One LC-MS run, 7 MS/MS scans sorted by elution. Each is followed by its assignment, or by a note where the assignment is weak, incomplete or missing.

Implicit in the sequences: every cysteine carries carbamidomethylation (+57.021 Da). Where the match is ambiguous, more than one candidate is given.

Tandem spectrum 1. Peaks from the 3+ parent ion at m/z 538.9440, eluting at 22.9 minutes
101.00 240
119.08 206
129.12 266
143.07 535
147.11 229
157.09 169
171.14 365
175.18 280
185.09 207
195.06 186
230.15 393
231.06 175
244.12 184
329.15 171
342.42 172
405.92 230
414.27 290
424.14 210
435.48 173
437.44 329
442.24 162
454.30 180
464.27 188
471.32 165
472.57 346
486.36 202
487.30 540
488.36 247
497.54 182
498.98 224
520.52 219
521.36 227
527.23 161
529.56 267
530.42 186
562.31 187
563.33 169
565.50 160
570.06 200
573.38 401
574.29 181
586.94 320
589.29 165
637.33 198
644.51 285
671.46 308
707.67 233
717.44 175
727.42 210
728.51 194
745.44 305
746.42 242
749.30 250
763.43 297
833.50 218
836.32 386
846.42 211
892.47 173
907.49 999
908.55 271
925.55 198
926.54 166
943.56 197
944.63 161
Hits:
1) TQPSSGIPTTASGGGPAK as its M+1 isotope 99%
Intensity explained: 25%
Source protein: Uncharacterized protein (TGME49_248740, S8G0I2)
Peaks accounted for: y1 = 147.11, y6 = 486.36, y7 = 573.38, y9 = 745.44, y10 = 846.42, y11 = 943.56, y11^2+ = 472.57, b2 = 230.15, b4 = 414.27, b7 = 671.46, b9^2+ = 435.48, b11^2+ = 521.36, y1-H2O = 129.12, y15^2+ or y8 = 644.51, y7 iso1 = 574.29

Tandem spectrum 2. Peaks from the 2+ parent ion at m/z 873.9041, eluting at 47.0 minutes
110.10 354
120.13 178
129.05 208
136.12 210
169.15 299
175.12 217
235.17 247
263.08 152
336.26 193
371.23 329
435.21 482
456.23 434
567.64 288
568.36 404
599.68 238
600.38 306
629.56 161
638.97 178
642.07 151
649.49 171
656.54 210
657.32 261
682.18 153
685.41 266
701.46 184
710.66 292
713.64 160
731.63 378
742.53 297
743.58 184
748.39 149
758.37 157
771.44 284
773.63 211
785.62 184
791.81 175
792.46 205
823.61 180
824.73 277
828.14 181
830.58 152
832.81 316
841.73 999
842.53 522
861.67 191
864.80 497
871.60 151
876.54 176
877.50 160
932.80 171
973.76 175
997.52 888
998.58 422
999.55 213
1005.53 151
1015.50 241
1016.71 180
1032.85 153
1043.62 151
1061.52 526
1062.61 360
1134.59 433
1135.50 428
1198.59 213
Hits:
1) VYGDIHGQYYDLM[Oxidation]R as its M+1 isotope 99%
Intensity explained: 28%
Source protein: Serine/threonine-protein phosphatase (TGME49_290170, S8GHS2)
Peaks accounted for: y1 = 175.12, y6 = 876.54, y8 = 1061.52, y9 = 1198.59, b2 = 263.08, b6 = 685.41, b9-H2O = 1015.50, a2 = 235.17, a6 = 657.32, a9 = 1005.53, b4 or y3 = 435.21, y10^2+ or b11^2+ = 656.54, y12^2+ or b7 = 742.53, prec-H2O^2+ = 864.80, imm H = 110.10, imm Y = 136.12, y8 iso1 = 1062.61

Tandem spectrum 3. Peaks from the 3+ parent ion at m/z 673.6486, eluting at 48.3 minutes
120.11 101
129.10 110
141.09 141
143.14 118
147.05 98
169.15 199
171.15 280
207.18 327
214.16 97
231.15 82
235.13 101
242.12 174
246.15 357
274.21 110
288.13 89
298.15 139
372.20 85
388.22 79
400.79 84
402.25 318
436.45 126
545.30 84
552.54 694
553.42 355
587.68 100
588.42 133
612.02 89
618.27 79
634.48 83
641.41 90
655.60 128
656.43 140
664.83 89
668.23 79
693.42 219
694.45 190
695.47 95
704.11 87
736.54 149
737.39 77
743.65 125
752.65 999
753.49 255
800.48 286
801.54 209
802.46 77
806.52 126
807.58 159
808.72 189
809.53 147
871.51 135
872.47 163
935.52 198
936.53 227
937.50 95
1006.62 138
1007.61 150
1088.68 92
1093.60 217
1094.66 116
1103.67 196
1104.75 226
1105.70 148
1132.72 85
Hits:
1) CLQLPGNFSETHSEEAAK as its M+1 isotope 99%
Intensity explained: 27%
Source protein: Uncharacterized protein (TGME49_320015, A0A125YTB1)
Peaks accounted for: y1 = 147.05, y6 = 634.48, y8 = 872.47, y10 = 1088.68, y11^2+ = 618.27, y13^2+ = 704.11, y14^2+ = 752.65, b2 = 274.21, b3 = 402.25, b13^2+ = 736.54, b17^2+ = 936.53, y1-H2O = 129.10, a2 = 246.15, imm F = 120.11

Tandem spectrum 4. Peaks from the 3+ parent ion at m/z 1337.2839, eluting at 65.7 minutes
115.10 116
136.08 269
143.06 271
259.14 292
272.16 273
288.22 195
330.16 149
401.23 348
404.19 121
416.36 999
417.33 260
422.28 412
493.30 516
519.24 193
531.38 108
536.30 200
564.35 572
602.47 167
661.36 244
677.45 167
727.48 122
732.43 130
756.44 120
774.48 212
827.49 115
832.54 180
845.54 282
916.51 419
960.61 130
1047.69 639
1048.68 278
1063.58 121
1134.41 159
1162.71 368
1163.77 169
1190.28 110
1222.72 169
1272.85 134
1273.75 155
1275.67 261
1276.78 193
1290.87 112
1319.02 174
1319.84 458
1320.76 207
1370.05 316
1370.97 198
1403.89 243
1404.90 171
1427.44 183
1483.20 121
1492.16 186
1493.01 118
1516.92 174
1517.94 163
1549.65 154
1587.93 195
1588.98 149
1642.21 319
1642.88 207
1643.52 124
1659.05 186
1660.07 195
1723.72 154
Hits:
1) AAEEYYGQDEDTGGQQTEQHLAALQLDSGATEADIRK as its M+1 isotope 40%
2) AAEEYYGQDEDTGGQQTEQ[Deamidated]HLAALQLDSGATEADIRK 15%
3) AAEEYYGQDEDTGGQQ[Deamidated]TEQHLAALQLDSGATEADIRK 15%
4) AAEEYYGQDEDTGGQQTEQHLAALQ[Deamidated]LDSGATEADIRK 10%
A deamidated peptide is hard to tell from a heavier isotope of the unmodified one.
Source protein: DnaJ domain-containing protein (TGME49_232050, A0A125YZM0)
Peaks accounted for (best match): y3 = 416.36, y4 = 531.38, y5 = 602.47, y7 = 832.54, y9 = 960.61, y10 = 1047.69, y11 = 1162.71, y12 = 1275.67, y13 = 1403.89, y14 = 1516.92, y15 = 1587.93, y16 = 1659.05, y21^2+ = 1134.41, y24^2+ = 1290.87, y25^2+ = 1319.02, y26^2+ = 1370.05, y27^2+ = 1427.44, y28^2+ = 1492.16, y29^2+ = 1549.65, y31^2+ = 1642.21, y32^2+ = 1723.72, b2 = 143.06, b3 = 272.16, b4 = 401.23, b5 = 564.35, b6 = 727.48, a2 = 115.10, a5 = 536.30, a7 or y21^3+ = 756.44, imm Y = 136.08, y3 iso1 = 417.33, y10 iso1 = 1048.68, y11 iso1 = 1163.77, y12 iso1 = 1276.78, y13 iso1 = 1404.90, y14 iso1 = 1517.94, y15 iso1 = 1588.98, y16 iso1 = 1660.07

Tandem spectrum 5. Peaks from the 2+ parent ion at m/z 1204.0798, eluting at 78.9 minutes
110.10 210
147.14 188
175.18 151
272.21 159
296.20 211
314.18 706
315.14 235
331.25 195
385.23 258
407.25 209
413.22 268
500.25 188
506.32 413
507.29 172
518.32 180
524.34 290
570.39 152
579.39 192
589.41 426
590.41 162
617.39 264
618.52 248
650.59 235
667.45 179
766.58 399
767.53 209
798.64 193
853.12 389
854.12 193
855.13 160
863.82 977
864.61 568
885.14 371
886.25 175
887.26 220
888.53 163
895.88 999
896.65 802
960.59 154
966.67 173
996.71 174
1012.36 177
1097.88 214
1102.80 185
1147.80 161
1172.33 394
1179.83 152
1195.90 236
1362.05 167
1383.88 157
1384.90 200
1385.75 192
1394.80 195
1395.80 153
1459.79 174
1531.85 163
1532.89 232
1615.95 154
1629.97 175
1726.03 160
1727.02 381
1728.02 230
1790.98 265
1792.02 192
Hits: none found

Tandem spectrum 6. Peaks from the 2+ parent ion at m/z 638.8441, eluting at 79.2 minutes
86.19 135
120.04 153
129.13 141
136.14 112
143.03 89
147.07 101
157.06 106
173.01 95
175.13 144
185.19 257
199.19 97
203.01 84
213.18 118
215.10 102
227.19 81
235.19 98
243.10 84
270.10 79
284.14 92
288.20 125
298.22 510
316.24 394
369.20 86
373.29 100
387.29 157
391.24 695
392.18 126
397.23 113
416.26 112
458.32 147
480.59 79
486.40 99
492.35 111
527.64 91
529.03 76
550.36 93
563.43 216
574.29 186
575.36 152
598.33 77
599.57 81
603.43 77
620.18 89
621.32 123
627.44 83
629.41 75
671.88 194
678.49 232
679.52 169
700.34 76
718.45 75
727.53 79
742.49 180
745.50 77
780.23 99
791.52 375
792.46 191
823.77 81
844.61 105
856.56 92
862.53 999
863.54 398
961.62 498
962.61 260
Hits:
1) N[Deamidated]SIVAIDATPFK 98%
Precursor mass error: +2.0 ppm
Intensity explained: 64%
Source protein: 40S ribosomal protein S8 (RPS8, A0A125YN52)
Peaks accounted for: y1 = 147.07, y3 = 391.24, y4 = 492.35, y5 = 563.43, y6 = 678.49, y7 = 791.52, y8 = 862.53, y9 = 961.62, b2 = 203.01, b3 = 316.24, b5 = 486.40, y1-H2O = 129.13, y3-H2O = 373.29, y10-H2O^2+ = 529.03, b2-H2O = 185.19, b3-H2O = 298.22, b4-H2O = 397.23, a2 = 175.13, a3 = 288.20, a4 = 387.29, a5 = 458.32, imm L/I = 86.19, imm F = 120.04, y3 iso1 = 392.18, y7 iso1 = 792.46, y8 iso1 = 863.54, y9 iso1 = 962.61

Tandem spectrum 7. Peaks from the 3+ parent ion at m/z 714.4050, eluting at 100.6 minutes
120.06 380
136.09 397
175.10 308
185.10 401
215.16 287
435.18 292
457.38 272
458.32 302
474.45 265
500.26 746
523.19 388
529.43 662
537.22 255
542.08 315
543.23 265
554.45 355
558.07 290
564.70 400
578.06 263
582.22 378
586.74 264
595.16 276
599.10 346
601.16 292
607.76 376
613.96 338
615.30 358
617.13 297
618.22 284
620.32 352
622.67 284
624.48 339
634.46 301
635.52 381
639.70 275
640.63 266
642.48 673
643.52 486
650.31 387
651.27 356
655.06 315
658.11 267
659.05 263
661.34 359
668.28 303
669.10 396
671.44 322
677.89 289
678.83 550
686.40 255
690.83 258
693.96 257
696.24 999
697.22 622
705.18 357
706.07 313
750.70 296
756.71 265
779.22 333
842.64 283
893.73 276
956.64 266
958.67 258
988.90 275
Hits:
1) LVNADGTVVVESNSLLAAIVR as its M+1 isotope 90%
Intensity explained: 21%
Source protein: HEAT repeat-containing protein (TGME49_295040, A0A125YVL8)
Peaks accounted for: y1 = 175.10, y4 = 458.32, y5 = 529.43, y6 = 642.48, y8 = 842.64, y9 = 956.64, y11^2+ = 586.74, y13^2+ = 686.40, b7 = 671.44, b13^2+ = 650.31, y6-H2O = 624.48, y11-H2O^2+ = 578.06, a2 = 185.10

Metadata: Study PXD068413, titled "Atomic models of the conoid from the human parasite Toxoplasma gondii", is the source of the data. The sample was prepared from Toxoplasma gondii. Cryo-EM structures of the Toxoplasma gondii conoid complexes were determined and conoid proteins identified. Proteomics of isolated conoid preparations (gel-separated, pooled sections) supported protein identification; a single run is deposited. Isolated conoid preparation run on 12% Bis-Tris SDS-PAGE, lanes cut into three sections and pooled, in-gel trypsin digestion; 2 h gradient on C18 CSH nanocolumn, Orbitrap Eclipse OT-IT-HCD. The protease used was trypsin. Recorded on Orbitrap Eclipse. Low-resolution MS/MS; allow 0.5 m/z on fragment masses.